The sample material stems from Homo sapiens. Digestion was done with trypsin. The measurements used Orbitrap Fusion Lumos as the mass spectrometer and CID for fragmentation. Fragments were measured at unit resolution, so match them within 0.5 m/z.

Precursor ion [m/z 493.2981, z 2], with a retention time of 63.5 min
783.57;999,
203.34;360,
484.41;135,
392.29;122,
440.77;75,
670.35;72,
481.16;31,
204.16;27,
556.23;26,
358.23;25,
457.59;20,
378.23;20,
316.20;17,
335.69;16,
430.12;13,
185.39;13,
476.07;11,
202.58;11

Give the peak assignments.
y2 +PS 203.34; y3 +I 316.20; b1 +[TMT6plex]-Q 358.23; b3 +VV 556.23; b4 +N 670.35; b5 +I 783.57; parent-H2O++ 484.41

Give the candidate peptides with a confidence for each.
[TMT6plex]-QVVNIPS [99%]

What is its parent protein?
Small ribosomal subunit protein uS4 (RPS9, P46781), residues 140 to 146.

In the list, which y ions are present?
y2 and y3.